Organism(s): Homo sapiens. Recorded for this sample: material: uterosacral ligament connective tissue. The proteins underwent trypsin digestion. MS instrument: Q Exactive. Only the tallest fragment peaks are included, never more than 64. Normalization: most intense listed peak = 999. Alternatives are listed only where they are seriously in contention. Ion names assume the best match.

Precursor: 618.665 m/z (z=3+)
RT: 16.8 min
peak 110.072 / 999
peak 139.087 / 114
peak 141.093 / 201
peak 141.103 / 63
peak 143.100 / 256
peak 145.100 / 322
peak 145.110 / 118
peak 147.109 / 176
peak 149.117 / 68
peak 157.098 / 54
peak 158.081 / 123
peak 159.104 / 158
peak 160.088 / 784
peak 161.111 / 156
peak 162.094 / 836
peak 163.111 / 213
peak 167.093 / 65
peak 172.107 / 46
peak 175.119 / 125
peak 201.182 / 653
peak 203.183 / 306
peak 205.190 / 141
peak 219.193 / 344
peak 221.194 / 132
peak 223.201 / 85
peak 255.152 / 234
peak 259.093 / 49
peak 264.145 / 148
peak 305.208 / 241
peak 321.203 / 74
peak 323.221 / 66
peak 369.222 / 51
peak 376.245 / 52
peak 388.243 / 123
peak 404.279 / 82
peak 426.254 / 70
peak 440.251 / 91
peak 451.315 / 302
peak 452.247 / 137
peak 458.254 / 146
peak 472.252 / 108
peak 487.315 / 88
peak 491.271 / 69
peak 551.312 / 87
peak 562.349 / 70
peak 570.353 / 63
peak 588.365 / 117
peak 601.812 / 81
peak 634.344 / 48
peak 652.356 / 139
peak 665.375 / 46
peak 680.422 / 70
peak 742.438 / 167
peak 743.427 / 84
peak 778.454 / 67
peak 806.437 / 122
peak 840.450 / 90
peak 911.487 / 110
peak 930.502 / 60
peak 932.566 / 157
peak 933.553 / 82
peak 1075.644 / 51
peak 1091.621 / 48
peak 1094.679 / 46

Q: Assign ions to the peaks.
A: immonium H = 110.072 | whole tag = 305.208 | y1 = 451.315 | b1 = 452.247 | b6++ = 472.252 | b2-CH4SO = 487.315 | b2 = 551.312 | y2-NH3 = 562.349 | b3-CH4SO = 588.365 | y8++ = 601.812 | b3-H2O = 634.344 | b3 = 652.356 | y3 = 680.422 | b5-CH4SO = 742.438 | b5 = 806.437 | y4 = 840.450 | y5 = 911.487

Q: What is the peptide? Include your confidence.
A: [iTRAQ8plex]-M[Oxidation]VTPGHAC[Carbamidomethyl]TQK[iTRAQ8plex] (0.99)

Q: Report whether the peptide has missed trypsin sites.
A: The peptide contains none.

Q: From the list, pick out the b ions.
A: b1, b2, b3, b5 and b6.

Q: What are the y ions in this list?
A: y1, y3, y4, y5 and y8.

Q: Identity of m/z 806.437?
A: The m/z 806.437 peak is b5, meaning the first 5 residues (MVTPG), charge 1+.